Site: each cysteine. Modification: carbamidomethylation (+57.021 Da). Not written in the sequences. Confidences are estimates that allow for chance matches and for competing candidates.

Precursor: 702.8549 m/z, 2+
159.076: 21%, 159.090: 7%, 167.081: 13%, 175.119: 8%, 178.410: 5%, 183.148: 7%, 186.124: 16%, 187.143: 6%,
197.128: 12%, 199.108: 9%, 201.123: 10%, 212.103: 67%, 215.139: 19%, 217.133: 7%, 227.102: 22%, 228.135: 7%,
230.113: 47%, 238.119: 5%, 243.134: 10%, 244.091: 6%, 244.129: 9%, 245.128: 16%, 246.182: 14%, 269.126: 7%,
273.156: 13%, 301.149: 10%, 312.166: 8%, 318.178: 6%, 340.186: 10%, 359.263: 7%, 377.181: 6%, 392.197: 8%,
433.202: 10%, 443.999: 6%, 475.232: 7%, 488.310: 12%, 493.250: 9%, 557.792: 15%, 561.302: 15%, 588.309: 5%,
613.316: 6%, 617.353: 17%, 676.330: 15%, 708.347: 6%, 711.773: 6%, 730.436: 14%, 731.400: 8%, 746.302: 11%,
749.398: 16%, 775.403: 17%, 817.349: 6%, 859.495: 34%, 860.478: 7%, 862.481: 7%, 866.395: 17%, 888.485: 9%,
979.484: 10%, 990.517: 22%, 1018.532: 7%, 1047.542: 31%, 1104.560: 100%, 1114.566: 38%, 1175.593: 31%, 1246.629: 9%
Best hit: ASAAGGMEIEEIVK
Estimated probability: 99%
Formula: C59H101N15O22S | Mass error: -1.0 ppm | Explained intensity: 48% | Cleavages seen: 10 of 13 | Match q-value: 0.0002 | Specificity: one end was not made by the enzyme | Stretches of unproven order: A1-S2, M7-E8, V13-K14
Labelled peaks: b2 (159.076) | b3-H2O (212.103) | int(EI-CO) (215.139) | b3 (230.113) | int(EI) (243.134) | y2 (246.182) | a4 (273.156) | b4 (301.149) | y3 (359.263) | y4 (488.310) | y11++ (588.309) | y5 (617.353) | y6 (730.436) | y8 (990.517) | y9 (1047.542) | y10 (1104.560) | y11 (1175.593) | y12 (1246.629)

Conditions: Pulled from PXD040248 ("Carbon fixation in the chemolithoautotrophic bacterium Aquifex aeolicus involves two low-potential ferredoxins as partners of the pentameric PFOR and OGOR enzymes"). Sample species: Aquifex aeolicus. Sample conditions: strain: VF5; material: cells; medium: SME mineral medium with thiosulfate under H2/CO2; time: late exponential phase; extract: total protein extract (5% SDS), S-Trap digestion. The peptides result from digestion with trypsin. Peptides were fragmented with HCD and the spectra were recorded on Q Exactive.